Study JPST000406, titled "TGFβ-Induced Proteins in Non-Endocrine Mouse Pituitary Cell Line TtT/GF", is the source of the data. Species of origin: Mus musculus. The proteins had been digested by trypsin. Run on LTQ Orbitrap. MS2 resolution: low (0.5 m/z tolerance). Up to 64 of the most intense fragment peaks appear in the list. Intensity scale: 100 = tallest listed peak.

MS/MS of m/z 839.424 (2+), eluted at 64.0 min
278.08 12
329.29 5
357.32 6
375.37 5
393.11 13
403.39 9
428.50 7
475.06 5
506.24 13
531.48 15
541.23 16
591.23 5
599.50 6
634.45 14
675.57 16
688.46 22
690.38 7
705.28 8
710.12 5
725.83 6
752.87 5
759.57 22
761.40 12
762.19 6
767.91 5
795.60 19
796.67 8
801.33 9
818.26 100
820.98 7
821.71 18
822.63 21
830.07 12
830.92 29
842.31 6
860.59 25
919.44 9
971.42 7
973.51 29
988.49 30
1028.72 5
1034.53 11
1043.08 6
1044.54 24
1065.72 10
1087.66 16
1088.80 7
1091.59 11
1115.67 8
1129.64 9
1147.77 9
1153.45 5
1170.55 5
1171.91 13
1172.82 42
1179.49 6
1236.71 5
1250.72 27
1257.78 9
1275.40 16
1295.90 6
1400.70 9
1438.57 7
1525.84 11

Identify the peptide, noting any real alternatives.
NYDIGAALDTIQYSK(+6)
Match probability: 0.98

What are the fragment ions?
818.26 = b8, 1172.82 = y11, 973.51 = y8, 860.59 = y7, 1044.54 = y9, 1275.40 = b12, 531.48 = y4, 634.45 = b6 or y12-H2O^2+, 506.24 = b4, 393.11 = b3, 278.08 = b2, 1034.53 = b10, 1525.84 = b14, 1400.70 = y13, 1129.64 = b11-H2O, 801.33 = b8-NH3, 1147.77 = b11, 403.39 = y3, 705.28 = b7, 1115.67 = y10, 1438.57 = b13, 842.31 = y7-H2O

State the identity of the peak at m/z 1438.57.
That peak, m/z 1438.57, is b13: the first 13 residues (NYDIGAALDTIQY), charge 1+.

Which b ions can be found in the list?
b2, b3, b4, b7, b8, b10, b11, b12, b13 and b14.

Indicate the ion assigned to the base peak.
Ion b8 is the peak at m/z 818.26: the first 8 residues (NYDIGAAL), charge 1+.

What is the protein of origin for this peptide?
Sequestosome-1 (Sqstm1, Q64337), residues 423 to 437.